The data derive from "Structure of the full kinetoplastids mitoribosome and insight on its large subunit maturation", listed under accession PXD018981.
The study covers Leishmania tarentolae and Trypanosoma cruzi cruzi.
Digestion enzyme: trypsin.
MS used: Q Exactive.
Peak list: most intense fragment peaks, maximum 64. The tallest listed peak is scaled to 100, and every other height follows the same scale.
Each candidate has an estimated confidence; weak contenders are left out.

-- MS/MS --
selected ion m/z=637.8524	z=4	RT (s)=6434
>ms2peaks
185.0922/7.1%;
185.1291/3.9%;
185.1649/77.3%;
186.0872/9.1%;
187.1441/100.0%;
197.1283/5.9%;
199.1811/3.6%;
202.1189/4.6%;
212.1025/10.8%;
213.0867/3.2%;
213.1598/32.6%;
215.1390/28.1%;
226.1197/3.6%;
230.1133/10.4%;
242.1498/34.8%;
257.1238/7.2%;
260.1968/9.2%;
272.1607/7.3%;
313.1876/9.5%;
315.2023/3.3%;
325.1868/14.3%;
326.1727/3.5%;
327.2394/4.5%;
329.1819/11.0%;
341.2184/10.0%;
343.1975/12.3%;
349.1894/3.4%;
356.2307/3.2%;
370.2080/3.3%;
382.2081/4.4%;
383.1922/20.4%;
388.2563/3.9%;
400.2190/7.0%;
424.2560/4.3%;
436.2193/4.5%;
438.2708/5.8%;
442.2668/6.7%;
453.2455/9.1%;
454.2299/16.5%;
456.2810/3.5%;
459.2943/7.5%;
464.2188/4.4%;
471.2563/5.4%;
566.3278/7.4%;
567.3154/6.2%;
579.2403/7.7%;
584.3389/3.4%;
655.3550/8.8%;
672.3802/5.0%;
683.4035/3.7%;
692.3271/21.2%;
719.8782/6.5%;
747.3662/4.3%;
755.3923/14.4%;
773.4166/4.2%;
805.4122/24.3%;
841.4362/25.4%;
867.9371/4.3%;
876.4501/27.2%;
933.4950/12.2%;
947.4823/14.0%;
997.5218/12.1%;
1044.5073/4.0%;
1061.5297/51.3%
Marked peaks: a2 (185.1649), b2 (213.1598), int(LGA) (242.1498), y2 (260.1968), int(TLG) (272.1607), int(AQI) (313.1876), int(LQT-H2O) (325.1868), b3 (341.2184), int(LQT) (343.1975), y3 (388.2563), b4-H2O (424.2560), b4 (442.2668), int(LQTL) (456.2810), y4 (459.2943), y12(2+) (655.3550), b7 (683.4035), y13(2+) (719.8782), y14(2+) (755.3923), y16(2+) (841.4362), y18(2+) (933.4950), y20(2+) (997.5218)
Possible sequences: {"VLQTLGALAATAEGNHRAESVAQIK": "confident, 99%"}
Elemental formula: C109H186N34O36
Monoisotopic mass: 2547.3769 Da
Matched intensity: 39%
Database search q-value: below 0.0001
Order not fixed by the main ion series: V1-L2, G6-A7, L8-A9, A10-T11, G14-V21, I24-K25
Probably co-isolated: TINAAILDDAMK (2+, m/z 638.33): b2 (215.1390), b3 (329.1819), y3 (349.1894), b4 (400.2190), y4 (464.2188), b5 (471.2563), y5 (579.2403), b6 (584.3389), y6 (692.3271), y7 (805.4122), y8 (876.4501), y9 (947.4823), y10 (1061.5297)